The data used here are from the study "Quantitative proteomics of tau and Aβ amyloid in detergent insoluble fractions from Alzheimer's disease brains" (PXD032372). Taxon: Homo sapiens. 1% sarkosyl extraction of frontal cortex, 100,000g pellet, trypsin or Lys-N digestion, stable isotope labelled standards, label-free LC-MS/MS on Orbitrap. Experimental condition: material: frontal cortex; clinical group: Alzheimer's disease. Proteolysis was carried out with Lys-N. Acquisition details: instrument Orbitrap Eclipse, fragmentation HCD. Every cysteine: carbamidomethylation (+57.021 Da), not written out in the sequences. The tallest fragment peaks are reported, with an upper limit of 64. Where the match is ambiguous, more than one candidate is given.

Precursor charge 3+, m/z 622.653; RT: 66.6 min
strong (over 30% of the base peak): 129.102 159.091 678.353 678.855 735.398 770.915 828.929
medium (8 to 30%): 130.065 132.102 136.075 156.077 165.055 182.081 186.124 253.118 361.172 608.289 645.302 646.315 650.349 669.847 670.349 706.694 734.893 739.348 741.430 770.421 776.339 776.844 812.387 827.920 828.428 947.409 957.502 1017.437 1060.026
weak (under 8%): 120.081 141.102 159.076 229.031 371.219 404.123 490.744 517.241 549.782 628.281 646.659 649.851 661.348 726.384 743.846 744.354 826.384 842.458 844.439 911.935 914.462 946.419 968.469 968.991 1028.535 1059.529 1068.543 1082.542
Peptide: KQSFTM[Oxidation]VADTPENLRL
Chance of being right: 0.90
Modified residues: oxidation on M6
Molecular formula: C80H132N22O27S
Calculated mass: 1864.9353 Da
Cleavages seen: 6 of 15
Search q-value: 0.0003
From protein: LIM and SH3 domain protein 1 (LASP1, Q14847)
Taxon: Homo sapiens
Precursor neutral mass: 1864.937 Da
Peak assignments:
mz,ion
132.102,y1
741.430,y6
371.219,y6(2+)
842.458,y7
957.502,y8
1028.535,y9
739.348,b6
120.081,b2-H2O(2+)
361.172,b6-H2O(2+)